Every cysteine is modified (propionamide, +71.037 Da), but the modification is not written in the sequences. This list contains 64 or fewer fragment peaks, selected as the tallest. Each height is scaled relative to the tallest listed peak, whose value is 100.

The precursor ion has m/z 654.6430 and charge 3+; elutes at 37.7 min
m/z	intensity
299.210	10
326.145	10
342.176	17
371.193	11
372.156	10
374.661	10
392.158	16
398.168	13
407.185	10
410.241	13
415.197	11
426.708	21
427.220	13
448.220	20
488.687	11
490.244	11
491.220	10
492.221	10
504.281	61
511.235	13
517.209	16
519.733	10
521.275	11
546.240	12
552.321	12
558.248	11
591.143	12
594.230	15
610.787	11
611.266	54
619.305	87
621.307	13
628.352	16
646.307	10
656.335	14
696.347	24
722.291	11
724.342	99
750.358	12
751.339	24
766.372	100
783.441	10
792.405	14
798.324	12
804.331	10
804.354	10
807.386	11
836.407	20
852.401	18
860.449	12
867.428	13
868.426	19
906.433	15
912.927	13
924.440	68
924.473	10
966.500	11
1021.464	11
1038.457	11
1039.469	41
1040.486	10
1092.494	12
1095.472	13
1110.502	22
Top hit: CLEHGIQADGTFDAQASK
Confidence in the match: very high
Modified residues: only the fixed ones
Molecular formula: C82H128N24O30S
Calculated mass: 1960.8949 Da
Precursor error: +6.3 ppm
Matched intensity: 56%
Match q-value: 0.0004
From protein: Tubulin alpha-8 chain (TUBA8, Q9NY65)
Position in protein: 25-42
Order not shown by the fragments: C1-G5, A14-K18
Peak labels: {"y7": 766.372, "b6": 724.342, "y6": 619.305, "y9": 924.440, "y5": 504.281, "b5": 611.266, "y10": 1039.469, "a6": 696.347, "y11": 1110.502, "b7 2+": 426.708, "b7": 852.401, "y9-H2O": 906.433, "y8": 867.428, "y10-H2O 2+": 511.235, "b10": 1095.472, "y11-H2O": 1092.494, "y12-H2O 2+": 610.787, "y10-H2O": 1021.464, "b9": 1038.457, "b9 2+": 519.733}

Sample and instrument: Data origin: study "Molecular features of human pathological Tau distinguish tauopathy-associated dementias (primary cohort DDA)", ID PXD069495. Sampled organism(s): Homo sapiens. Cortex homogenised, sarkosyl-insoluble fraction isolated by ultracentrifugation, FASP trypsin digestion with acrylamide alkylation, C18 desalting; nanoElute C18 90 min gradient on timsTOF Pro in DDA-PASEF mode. Sample conditions: material: cerebral cortex; clinical group: chronic traumatic encephalopathy; extract: sarkosyl-insoluble fraction. Proteins were proteolysed with trypsin. Tandem mass spectra were obtained on timsTOF Pro.